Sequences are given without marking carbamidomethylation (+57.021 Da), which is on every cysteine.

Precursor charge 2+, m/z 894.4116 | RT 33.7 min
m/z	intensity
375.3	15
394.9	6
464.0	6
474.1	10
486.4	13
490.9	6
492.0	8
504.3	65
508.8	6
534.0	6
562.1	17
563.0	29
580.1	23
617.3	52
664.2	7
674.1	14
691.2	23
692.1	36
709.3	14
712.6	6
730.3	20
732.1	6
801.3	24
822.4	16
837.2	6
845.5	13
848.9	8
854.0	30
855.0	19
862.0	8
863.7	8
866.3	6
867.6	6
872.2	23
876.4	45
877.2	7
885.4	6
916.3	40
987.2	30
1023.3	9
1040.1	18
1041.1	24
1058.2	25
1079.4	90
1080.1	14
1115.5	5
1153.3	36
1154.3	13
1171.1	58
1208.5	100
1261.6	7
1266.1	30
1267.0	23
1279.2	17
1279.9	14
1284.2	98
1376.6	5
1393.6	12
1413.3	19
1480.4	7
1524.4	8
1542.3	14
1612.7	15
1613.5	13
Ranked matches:
  SGYSNAEYDALIEEAR (very strong, 99%)
Modified residues: none | Calculated monoisotopic mass: 1786.8010 Da | Source protein: Oligopeptide transport system substrate-binding protein (C8U37_10833, A0A2T5IKW5) | Protein positions: 475-490 | Taxon: Trichococcus patagoniensis | Stretches of unproven order: S1-G2, N5-A6, I12-R16
Interpreted peaks: 617.3 = y5 | 730.3 = y6 | 801.3 = y7 | 916.3 = y8 | 1079.4 = y9 | 1208.5 = y10 | 1393.6 = y12 | 1480.4 = y13 | 822.4 = y14++ | 394.9 = b4 | 580.1 = b6 | 709.3 = b7 | 872.2 = b8 | 987.2 = b9 | 1058.2 = b10 | 1376.6 = y12-NH3 | 492.0 = b5-NH3 | 562.1 = b6-H2O | 563.0 = b6-NH3 | 691.2 = b7-H2O | 692.1 = b7-NH3 | 1153.3 = b11-H2O | 885.4 = precursor-H2O++ | 1154.3 = b11-H2O isotope

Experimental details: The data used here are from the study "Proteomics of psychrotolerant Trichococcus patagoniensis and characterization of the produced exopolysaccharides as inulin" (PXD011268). The material is from Trichococcus patagoniensis. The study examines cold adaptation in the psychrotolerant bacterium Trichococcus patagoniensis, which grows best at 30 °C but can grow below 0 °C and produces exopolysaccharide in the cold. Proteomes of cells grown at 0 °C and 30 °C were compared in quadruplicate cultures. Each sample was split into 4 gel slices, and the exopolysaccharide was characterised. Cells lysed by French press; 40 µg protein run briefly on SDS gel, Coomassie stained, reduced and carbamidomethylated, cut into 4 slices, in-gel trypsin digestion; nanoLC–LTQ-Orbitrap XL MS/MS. Recorded for this sample: strain: DSM 18806T; material: cells; treatment: growth at 30 °C; extract: French press lysate, in-gel tryptic digest; fraction: gel slice b. Protease: trypsin. Precursors were fragmented using CID. MS2 resolution: low (0.5 m/z tolerance).